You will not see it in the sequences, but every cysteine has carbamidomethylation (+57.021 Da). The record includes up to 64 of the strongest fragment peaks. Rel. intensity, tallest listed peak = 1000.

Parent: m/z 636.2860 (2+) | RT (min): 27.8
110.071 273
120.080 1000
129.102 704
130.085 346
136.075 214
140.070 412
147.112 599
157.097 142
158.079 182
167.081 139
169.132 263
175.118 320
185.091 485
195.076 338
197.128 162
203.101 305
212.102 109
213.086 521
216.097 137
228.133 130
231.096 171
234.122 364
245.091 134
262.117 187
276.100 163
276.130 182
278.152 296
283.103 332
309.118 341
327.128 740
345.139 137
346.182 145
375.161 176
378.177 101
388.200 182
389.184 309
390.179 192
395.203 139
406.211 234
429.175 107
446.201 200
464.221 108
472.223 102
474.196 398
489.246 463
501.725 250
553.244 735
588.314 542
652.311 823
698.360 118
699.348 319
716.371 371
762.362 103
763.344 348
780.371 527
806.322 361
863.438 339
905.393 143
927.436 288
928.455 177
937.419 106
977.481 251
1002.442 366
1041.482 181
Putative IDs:
  ETNFQVM(+15.99)QMK	0.99
Modified residues: oxidation on M7
Elemental formula: C53H86N14O18S2
Calculated mass: 1270.5686 Da
Explained intensity: 63%
Bonds covered: 8 of 9
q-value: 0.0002
Source protein: Cytoskeleton-associated protein 5 (CKAP5, Q14008)
Protein positions: 652-661
Species: Homo sapiens
Order not fixed by the main ion series: E1-T2
Marked peaks: 120.080: immonium F; 129.102: y1-H2O; 130.085: y1-NH3; 147.112: y1; 203.101: a2; 213.086: b2-H2O; 216.097: internal TN; 228.133: internal QV; 231.096: b2; 234.122: internal NF-CO; 262.117: internal NF; 276.100: internal M(+15.99)Q; 276.130: internal FQ; 278.152: y2; 327.128: b3-H2O; 345.139: b3; 388.200: y3-H2O; 389.184: y3-NH3; 406.211: y3; 464.221: y7++; 474.196: b4-H2O; 489.246: y4-CH4SO; 553.244: y4; 588.314: y5-CH4SO; 652.311: y5; 716.371: y6-CH4SO; 763.344: y6-NH3; 780.371: y6; 863.438: y7-CH4SO; 927.436: y7; 977.481: y8-CH4SO; 1041.482: y8

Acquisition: This one is from Homo sapiens. Proteins were digested with trypsin. Which instrument and fragmentation? Orbitrap Exploris 480 and HCD.